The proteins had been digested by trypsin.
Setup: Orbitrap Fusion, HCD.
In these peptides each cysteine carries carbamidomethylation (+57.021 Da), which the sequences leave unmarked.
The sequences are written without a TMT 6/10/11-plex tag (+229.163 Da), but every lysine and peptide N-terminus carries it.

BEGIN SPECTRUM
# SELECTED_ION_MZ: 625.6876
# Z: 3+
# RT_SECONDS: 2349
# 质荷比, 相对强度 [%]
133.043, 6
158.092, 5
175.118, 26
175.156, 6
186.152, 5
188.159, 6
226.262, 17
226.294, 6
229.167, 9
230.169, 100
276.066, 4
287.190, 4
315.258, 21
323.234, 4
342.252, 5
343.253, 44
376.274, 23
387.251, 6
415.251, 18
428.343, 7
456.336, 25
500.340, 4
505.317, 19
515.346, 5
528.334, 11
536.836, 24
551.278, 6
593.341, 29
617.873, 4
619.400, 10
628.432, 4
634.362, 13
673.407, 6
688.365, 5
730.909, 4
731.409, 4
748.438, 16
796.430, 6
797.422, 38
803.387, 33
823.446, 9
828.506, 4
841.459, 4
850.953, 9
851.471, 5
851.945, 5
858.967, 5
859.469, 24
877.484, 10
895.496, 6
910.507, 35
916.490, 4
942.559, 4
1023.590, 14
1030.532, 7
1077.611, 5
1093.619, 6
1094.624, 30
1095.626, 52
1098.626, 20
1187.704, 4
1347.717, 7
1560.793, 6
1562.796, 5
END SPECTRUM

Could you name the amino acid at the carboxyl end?
Arginine [R].

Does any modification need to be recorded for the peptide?
None to report.

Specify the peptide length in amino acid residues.
Residues: 12.

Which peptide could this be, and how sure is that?
1. GQLCDLNAELKR: confident

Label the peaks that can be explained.
133.04 C(cam) immonium | 158.09 y1-NH3+ | 175.12 y1+ | 230.17 whole tag | 287.19 b1+ | 323.23 y3++ | 387.25 a2+ | 415.25 b2+ | 500.34 a3+ | 515.35 y2-NH3+ | 528.33 b3+ | 536.84 y7++ | 628.43 y3-NH3+ | 688.37 b4+ | 730.91 y10++ | 731.41 y10++ iso1 | 803.39 b5+ | 828.51 y5-NH3+ | 916.49 b6+ | 942.56 y6-NH3+ | 1030.53 b7+ | 1187.70 y8+ | 1347.72 y9+

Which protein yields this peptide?
Kinesin-like protein KIFC1 (KIFC1, Q9BW19), residues 141 to 152.

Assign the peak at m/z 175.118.
Ion y1+ is the peak at m/z 175.118: the last residue (R), charge 1+.

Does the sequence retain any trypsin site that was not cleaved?
The chain stayed uncut after K11, which makes 1.